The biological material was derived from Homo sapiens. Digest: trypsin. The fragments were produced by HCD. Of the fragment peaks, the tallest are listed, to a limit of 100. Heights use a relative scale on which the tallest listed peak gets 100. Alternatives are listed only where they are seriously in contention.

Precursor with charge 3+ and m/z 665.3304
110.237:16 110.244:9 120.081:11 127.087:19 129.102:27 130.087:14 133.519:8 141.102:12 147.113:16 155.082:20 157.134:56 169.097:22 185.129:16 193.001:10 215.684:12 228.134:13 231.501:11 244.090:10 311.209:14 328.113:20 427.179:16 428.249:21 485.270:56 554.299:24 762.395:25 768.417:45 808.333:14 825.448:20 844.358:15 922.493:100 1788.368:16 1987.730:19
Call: ALSGTSPDDVQPGPSVGPPSK with an M+1 precursor [80%]; alternatively ALSGTSPDDVQ(+0.98)PGPSVGPPSK [10%]
The 1 Da shift has two readings: isotope or deamidation.
From protein: Nitric oxide synthase-interacting protein (NOSIP, Q9Y314); Position in protein: 133-153; Taxon: Homo sapiens; Neutral mass: 1992.969 Da (M+1 peak)
Identified fragments, taking the likeliest candidate:
  127.087 PG-CO internal
  129.102 y1-H2O
  130.087 y1-NH3
  147.113 y1
  155.082 PG internal
  157.134 a2
  185.129 b2
  228.134 VQ internal
  328.113 PDD internal
  427.179 PDDV internal
  428.249 y4
  485.270 y5
  768.417 y8
  825.448 y9
  844.358 b9
  922.493 y10